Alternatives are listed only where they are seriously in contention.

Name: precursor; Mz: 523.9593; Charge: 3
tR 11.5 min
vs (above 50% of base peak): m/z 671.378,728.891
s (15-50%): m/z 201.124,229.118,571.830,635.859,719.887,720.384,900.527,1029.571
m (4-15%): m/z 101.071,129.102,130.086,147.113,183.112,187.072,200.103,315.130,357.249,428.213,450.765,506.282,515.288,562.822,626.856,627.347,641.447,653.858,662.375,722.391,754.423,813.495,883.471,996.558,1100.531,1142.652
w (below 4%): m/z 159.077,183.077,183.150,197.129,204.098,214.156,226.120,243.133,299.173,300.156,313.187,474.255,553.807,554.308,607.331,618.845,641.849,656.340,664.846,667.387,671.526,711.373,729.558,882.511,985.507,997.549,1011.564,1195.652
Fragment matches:
147.113	y1
357.249	y3
641.447	y5
813.495	y7
900.527	y8
450.765	y8^2
1029.571	y9
515.288	y9^2
1142.652	y10
571.830	y10^2
635.859	y11^2
671.378	y12^2
728.891	y13^2
229.118	b2
300.156	b3
428.213	b4
129.102	y1-H2O
130.086	y1-NH3
882.511	y8-H2O
1011.564	y9-H2O
506.282	y9-H2O^2
562.822	y10-H2O^2
626.856	y11-H2O^2
627.347	y11-NH3^2
662.375	y12-H2O^2
719.887	y13-H2O^2
720.384	y13-NH3^2
201.124	a2
159.077	int DA-CO
187.072	int DA
200.103	int AQ
243.133	int LE
313.187	int AQL
315.130	int DAQ
101.071	imm. Q
Potential peptides:
- IDAQLESGDRKPIK (prob. 99%)
Theoretical neutral mass: 1568.8522 Da
Precursor error: +2.4 ppm
Backbone bonds with an ion: 10 of 13
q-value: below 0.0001
Protein match: Small ribosomal subunit protein uS19 (rpsS, B2UMT6)
Species: Akkermansia muciniphila
Stretches of unproven order: G8-D9, R10-K11, P12-I13

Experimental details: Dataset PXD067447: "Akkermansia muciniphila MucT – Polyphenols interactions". The biological source of the sample is Akkermansia muciniphila ATCC BAA-835. The sample: strain: MucT (ATCC BAA-835); material: cells; medium: basal medium; treatment: vehicle control; time: 21 h. Digested with trypsin. Note that the data were acquired on Orbitrap Exploris 480 with HCD fragmentation.